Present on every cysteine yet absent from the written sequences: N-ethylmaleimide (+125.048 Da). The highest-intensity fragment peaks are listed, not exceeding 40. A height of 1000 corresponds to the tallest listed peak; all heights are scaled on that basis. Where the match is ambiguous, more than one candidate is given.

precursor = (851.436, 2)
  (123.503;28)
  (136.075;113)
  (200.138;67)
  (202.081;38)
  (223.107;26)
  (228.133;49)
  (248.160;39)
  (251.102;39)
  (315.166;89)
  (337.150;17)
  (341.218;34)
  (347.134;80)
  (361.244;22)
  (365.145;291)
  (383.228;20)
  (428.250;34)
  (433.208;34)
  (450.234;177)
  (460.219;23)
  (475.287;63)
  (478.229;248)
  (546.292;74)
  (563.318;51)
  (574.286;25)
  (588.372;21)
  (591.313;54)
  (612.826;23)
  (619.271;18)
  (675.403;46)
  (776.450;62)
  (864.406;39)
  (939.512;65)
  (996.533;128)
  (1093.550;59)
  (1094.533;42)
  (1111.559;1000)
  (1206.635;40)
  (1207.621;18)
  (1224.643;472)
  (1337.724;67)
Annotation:
* 136.075 = Y immonium
* 200.138 = internal NL-CO
* 202.081 = internal SN
* 223.107 = a2
* 228.133 = internal NL
* 248.160 = y2
* 251.102 = b2
* 315.166 = internal SNL
* 337.150 = a3
* 341.218 = internal NLI
* 347.134 = b3-H2O
* 361.244 = y3
* 365.145 = b3
* 428.250 = internal SNLI
* 450.234 = a4
* 460.219 = b4-H2O
* 475.287 = y4
* 478.229 = b4
* 563.318 = a5
* 574.286 = b5-NH3
* 588.372 = y5
* 591.313 = b5
* 612.826 = y11^2
* 675.403 = y6
* 776.450 = y7
* 939.512 = y8
* 996.533 = y9
* 1093.550 = y10-H2O
* 1094.533 = y10-NH3
* 1111.559 = y10
* 1206.635 = y11-H2O
* 1207.621 = y11-NH3
* 1224.643 = y11
* 1337.724 = y12
First choice: YSNLIN(deam)GYTSLNLTK
Match probability: 0.99
Modifications: deamidation on N6 | Elemental formula: C76H120N18O26 | Monoisotopic mass: 1700.8621 Da

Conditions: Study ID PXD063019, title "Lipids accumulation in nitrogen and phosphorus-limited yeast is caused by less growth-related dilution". The study covers Yarrowia lipolytica and Rhodotorula toruloides. Conditions of this sample: strain: IFO0880; material: cells; method: label-free data-dependent acquisition, Orbitrap Fusion Lumos. The proteins underwent trypsin digestion. Precursors were fragmented using HCD.